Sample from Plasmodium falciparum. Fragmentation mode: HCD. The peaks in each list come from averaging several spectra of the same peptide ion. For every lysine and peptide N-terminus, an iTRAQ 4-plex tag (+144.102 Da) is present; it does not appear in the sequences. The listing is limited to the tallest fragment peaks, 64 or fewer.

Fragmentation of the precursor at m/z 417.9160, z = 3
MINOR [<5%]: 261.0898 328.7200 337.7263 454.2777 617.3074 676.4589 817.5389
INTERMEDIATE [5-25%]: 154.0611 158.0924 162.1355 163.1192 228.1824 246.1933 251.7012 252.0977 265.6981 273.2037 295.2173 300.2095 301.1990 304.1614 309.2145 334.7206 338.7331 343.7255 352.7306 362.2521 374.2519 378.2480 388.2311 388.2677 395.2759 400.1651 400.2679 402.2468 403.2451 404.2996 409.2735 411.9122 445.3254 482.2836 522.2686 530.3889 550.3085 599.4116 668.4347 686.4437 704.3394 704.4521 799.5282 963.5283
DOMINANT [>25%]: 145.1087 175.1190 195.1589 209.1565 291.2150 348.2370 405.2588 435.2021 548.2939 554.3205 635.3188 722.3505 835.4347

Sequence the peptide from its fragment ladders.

The precursor appears at m/z 417.9160 with charge 3+; its neutral mass is 1250.726 Da.

y ladder (C-terminus first), start = water + proton (19.018):
y1 175.1190: +156.1012 = R
y2 304.1614: +129.0424 = E
y3 435.2021: +131.0407 = M
y5 635.3188: +200.1167 = perhaps L/I + S, or T + V (order unknown)
y6 722.3505: +87.0317 = S
y7 835.4347: +113.0842 = L/I
What remains between the final y ion and the whole peptide (MH+)? 416.30 = K(+144.10) with the terminal +144.10

We read the b series from the N-terminus, starting from a proton (1.007):
b2 530.3889: +529.3816 = perhaps K(+144.10) + L/I, after taking off the terminal +144.10 (order unknown)
b4 704.4521: +174.0632 = perhaps A + C, or S + S (order unknown)
b5 817.5389: +113.0868 = L/I
Spacing between the final b ion and MH+ minus water: 416.18 = a gap (residues unknown)

Joining the ladders at b 704.4521 and y 635.3188: 87.03 = S

Answer: the peptide is KLSSIMER, with calculated mass 1250.726 Da. The steps do not tell L from I, so the letters chosen there are not shown by the ladders.

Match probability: 0.99
Peak annotations: 145.1087 = cleaved tag; 158.0924 = y1-17; 175.1190 = y1; 209.1565 = b1^2; 261.0898 = internal-ME; 265.6981 = b2^2; 300.2095 = b3-18^2; 304.1614 = y2; 309.2145 = b3^2; 343.7255 = b4-18^2; 352.7306 = b4^2; 400.2679 = b5-18^2; 409.2735 = b5^2; 411.9122 = precursor-18^3; 435.2021 = y3; 530.3889 = b2; 599.4116 = b3-18; 617.3074 = y5-18; 635.3188 = y5; 676.4589 = a4; 686.4437 = b4-18; 704.3394 = y6-18; 704.4521 = b4; 722.3505 = y6; 799.5282 = b5-18; 817.5389 = b5; 835.4347 = y7